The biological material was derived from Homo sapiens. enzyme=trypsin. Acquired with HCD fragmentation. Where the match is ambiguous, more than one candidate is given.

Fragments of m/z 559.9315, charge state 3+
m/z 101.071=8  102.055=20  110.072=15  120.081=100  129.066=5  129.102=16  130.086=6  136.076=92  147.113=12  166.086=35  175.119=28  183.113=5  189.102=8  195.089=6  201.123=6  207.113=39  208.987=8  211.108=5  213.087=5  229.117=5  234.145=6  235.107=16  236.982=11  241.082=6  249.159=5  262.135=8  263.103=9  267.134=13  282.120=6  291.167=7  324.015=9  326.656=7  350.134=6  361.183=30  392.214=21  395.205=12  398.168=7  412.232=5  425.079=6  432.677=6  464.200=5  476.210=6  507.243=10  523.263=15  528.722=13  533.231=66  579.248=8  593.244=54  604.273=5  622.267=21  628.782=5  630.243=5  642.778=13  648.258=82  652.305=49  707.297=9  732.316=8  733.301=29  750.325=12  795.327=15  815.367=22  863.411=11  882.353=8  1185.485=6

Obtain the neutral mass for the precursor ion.
Computed: 1676.773 Da. Method: (m/z − 1.00728) × 3.

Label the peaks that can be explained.
147.113 = y1+, 234.145 = y2+, 291.167 = y3+, 392.214 = y4+, 507.243 = y5+, 622.267 = y6+, 750.325 = y7+, 863.411 = y8+, 195.089 = b2+, 282.120 = b3+, 395.205 = b4+, 523.263 = b5+, 262.135 = b5++, 652.305 = b6+, 326.656 = b6++, 815.367 = b7+, 129.102 = y1-H2O+, 130.086 = y1-NH3+, 732.316 = y7-H2O+, 733.301 = y7-NH3+, 189.102 = b4-H2O++, 101.071 = imm Q, 102.055 = imm E, 110.072 = imm H, 136.076 = imm Y

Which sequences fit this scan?
1. HGSLQEYLQN[+0.9840]DTGSK - 99%

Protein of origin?
Tyrosine-protein kinase FRK (FRK, P42685), residues 311 to 325.